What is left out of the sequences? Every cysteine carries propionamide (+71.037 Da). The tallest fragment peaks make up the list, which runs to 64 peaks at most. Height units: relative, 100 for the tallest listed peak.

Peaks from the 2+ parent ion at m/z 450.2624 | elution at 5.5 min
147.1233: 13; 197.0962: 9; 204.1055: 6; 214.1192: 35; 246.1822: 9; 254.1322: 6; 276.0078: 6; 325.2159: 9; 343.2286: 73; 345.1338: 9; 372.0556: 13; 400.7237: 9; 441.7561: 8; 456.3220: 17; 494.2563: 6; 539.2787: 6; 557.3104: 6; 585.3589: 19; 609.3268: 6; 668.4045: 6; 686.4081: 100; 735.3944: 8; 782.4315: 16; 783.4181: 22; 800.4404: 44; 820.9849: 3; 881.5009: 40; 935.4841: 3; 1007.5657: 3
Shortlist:
1. VNTEIPVK: 99%
Molecular formula: C40H70N10O13; Theoretical neutral mass: 898.5124 Da; Order taken from the database: V7-K8
Peak labels: b2 214.1192; y2 246.1822; y3 343.2286; y7++ 400.7237; p-NH3++ 441.7561; y4 456.3220; b5-H2O 539.2787; y5 585.3589; y6-H2O 668.4045; y6 686.4081; b7-H2O 735.3944; y7-H2O 782.4315; y7-NH3 783.4181; y7 800.4404

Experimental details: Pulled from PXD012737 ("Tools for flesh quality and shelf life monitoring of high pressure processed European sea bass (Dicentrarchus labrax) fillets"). The sample was obtained from Dicentrarchus labrax. The study tests how high pressure processing (600 MPa, 25 °C, 5 min) affects the quality and shelf life of European sea bass fillets stored at 2 °C, compared with unprocessed control fillets. Label-free SWATH-MS proteomics was run on pooled myofibrillar and sarcoplasmic protein extracts from control and processed fillets after short-term and long-term storage. Sample details: run type: pooled QC. Proteins were proteolysed with trypsin. Spectra were acquired on TripleTOF 5600.